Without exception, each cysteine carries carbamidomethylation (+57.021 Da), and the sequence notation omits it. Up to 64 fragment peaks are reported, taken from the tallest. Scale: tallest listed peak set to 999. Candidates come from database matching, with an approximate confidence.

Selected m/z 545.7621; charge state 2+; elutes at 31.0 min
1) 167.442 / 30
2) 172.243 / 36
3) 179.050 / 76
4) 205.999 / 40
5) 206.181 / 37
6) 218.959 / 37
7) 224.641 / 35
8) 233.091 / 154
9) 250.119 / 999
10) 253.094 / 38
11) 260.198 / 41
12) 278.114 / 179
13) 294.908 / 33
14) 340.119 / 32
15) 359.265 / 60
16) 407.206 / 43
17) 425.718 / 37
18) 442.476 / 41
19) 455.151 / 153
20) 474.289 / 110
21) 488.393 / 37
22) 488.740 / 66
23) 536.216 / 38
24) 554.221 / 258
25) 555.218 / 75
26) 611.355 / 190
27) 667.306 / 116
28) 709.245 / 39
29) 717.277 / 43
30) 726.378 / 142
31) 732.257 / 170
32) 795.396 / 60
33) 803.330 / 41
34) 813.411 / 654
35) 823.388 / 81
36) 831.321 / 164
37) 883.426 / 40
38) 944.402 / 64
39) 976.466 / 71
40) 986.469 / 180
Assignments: 260.20 [y2 +IK], 359.27 [y3 +V], 474.29 [y4 +D], 611.36 [y5 +H], 726.38 [y6 +D], 813.41 [y7 +S], 407.21 [y7++], 976.47 [y8 +Y], 488.74 [y8++], 278.11 [b2 +NY], 732.26 [b6], 831.32 [b7 +V], 944.40 [b8 +I], 795.40 [y7-H2O], 250.12 [a2], 803.33 [a7], 253.09 [internal DH], 455.15 [internal SDHD]
ID: NYSDHDVIK (prob. 0.99)
PTMs: none
Calculated mass: 1089.5091 Da
Bond coverage: 8 of 8
Source protein: AP-2 complex subunit mu (Ap2m1, P84092)
Position in protein: 412-420
Observed mass: 1089.510 Da
Termini: one end was not made by the enzyme
Residues whose order the peaks leave open: none

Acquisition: Sample from Rattus rattus. Recorded for this sample: treatment: vehicle (DMSO). Enzymatic digestion was performed using trypsin. Mass spectrometer LTQ Orbitrap Elite, fragmentation HCD.